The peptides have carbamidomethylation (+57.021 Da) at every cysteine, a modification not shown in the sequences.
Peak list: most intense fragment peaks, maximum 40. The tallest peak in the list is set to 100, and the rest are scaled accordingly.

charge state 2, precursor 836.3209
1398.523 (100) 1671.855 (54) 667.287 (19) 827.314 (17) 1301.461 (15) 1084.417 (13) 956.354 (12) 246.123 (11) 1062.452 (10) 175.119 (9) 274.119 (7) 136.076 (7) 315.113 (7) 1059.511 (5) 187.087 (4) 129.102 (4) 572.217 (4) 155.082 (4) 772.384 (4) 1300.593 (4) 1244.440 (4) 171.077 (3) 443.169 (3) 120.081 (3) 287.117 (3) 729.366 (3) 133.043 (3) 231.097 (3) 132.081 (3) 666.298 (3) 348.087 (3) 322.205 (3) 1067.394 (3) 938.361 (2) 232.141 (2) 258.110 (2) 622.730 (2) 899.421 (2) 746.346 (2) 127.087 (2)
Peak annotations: nothing assigned
Hits: no reliable match
Precursor neutral mass: 1670.627 Da

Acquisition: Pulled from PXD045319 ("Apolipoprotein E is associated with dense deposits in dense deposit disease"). The sample material stems from Homo sapiens. The study compares the glomerular proteome of two forms of C3 glomerulopathy, dense deposit disease and C3 glomerulonephritis, to explain why deposits appear dense only in dense deposit disease. Glomeruli were laser-microdissected from kidney biopsies of patient cases and controls and analysed by label-free LC-MS/MS. Sample details: material: laser-microdissected glomeruli (FFPE kidney biopsy). Protein digestion was performed with trypsin.